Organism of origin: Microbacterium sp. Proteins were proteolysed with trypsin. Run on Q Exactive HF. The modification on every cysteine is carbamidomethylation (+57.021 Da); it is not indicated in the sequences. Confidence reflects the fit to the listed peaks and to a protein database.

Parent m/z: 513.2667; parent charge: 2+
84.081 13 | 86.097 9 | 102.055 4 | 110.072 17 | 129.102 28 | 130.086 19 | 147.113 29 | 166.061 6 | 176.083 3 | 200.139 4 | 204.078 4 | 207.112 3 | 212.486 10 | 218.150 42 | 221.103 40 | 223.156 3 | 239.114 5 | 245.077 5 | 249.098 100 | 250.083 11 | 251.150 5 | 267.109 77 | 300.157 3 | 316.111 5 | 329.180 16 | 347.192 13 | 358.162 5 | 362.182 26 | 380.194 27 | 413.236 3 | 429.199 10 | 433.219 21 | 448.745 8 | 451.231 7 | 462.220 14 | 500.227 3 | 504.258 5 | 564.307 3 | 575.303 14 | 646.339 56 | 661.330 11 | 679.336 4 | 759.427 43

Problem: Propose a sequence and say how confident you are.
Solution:
1) EHLAIDEAK, 99%

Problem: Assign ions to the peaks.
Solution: 84.081 = imm K-NH3, 86.097 = imm L/I, 102.055 = a1, 110.072 = imm H, 129.102 = y1-H2O, 130.086 = y1-NH3, 147.113 = y1, 200.139 = y2-H2O, 218.150 = y2, 223.156 = internal HL-CO, 239.114 = a2, 245.077 = internal DE, 249.098 = b2-H2O, 251.150 = internal HL, 267.109 = b2, 300.157 = internal AID, 316.111 = internal DEA, 329.180 = y3-H2O, 347.192 = y3, 358.162 = internal IDE, 362.182 = b3-H2O, 380.194 = b3, 413.236 = internal LAID, 429.199 = internal AIDE, 433.219 = b4-H2O, 448.745 = y8++, 451.231 = b4, 462.220 = y4, 504.258 = prec-H2O++, 575.303 = y5, 646.339 = y6, 661.330 = b6-H2O, 679.336 = b6, 759.427 = y7

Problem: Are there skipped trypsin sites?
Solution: Missed sites: 0.